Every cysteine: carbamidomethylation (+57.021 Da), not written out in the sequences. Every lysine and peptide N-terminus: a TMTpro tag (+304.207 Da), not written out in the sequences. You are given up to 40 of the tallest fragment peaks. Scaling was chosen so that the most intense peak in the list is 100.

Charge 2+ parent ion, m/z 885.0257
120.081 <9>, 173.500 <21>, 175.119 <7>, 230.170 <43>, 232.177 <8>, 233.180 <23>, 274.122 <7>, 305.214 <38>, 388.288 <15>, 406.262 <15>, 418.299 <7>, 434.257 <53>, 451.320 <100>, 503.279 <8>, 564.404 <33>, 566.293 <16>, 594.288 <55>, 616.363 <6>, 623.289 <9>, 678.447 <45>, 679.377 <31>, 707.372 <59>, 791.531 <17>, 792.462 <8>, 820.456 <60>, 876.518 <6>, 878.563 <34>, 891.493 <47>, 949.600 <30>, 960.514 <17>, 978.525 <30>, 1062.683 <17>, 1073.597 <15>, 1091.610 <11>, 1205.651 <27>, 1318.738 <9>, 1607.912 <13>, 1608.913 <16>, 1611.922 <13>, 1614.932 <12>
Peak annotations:
451.320  y1
564.404  y2
678.447  y3
791.531  y4
878.563  y5
949.600  y6
1062.683  y7
434.257  b1
594.288  b2
707.372  b3
820.456  b4
891.493  b5
978.525  b6
1091.610  b7
1205.651  b8
1318.738  b9
960.514  b6-H2O
1073.597  b7-H2O
406.262  a1
566.293  a2
679.377  a3
792.462  a4
876.518  precursor-NH3 2+
274.122  internal CI
305.214  intact tag
Proposed sequence: ECILASLNIK
Assignment confidence: almost certain, 99%
Modified residues: only the fixed ones; Molecular formula: C66[13C]14H139N15[15N]4O22S; Calculated mass: 1768.0414 Da; Error: -2.6 ppm; Backbone bonds with an ion: 9 of 9; Source protein: Calcium-activated potassium channel subunit alpha-1 (Kcnma1, Q62976)

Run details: Sample organism: Rattus norvegicus. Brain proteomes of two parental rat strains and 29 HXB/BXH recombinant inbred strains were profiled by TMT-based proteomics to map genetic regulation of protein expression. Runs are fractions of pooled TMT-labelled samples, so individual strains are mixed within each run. Recorded for this sample: material: whole brain. Digested with trypsin. Measured on Orbitrap Fusion (HCD).